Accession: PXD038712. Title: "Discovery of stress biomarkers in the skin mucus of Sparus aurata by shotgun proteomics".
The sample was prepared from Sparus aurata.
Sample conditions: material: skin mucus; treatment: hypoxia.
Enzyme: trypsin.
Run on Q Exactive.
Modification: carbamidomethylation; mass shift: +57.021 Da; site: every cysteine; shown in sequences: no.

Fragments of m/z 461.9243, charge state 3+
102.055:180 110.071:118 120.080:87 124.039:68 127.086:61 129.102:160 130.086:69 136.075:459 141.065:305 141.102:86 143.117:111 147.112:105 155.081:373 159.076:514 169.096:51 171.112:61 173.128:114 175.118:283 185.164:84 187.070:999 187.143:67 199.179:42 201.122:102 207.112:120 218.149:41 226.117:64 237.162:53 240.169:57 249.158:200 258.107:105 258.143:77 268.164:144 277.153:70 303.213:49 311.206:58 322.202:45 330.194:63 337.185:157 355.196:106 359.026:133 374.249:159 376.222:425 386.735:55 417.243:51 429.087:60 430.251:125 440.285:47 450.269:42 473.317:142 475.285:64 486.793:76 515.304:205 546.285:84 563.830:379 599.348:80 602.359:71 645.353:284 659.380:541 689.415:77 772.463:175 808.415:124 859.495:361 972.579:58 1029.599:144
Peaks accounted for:
187.070,b2
659.380,y6
159.076,a2
376.222,y11(3+)
563.830,y11(2+)
155.081,internal-PG
859.495,y8
175.118,y1
515.304,y10(2+)
102.055,imm. E
772.463,y7
374.249,y3
268.164,internal-PGL
1029.599,y10
473.317,y4
430.251,y8(2+)
173.128,internal-LS-CO
143.117,internal-GL-CO
355.196,internal-PGLS
258.107,b3
201.122,internal-LS
141.102,internal-AP-CO
599.348,y12(2+)
258.143,internal-GLS
486.793,y9(2+)
602.359,y5
226.117,internal-APG
330.194,y6(2+)
127.086,internal-PG-CO
171.112,internal-GL
972.579,y9
386.735,y7(2+)
237.162,y4(2+)
169.096,internal-AP
303.213,y2
Best hit: GEAPGLSIGEVAKR - 99%
Modifications: none
Molecular formula: C59H102N18O20
Theoretical neutral mass: 1382.7518 Da
Mass error: -0.5 ppm
Intensity explained: 67%
Bond coverage: 12 of 13
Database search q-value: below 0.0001
Organism: Sparus aurata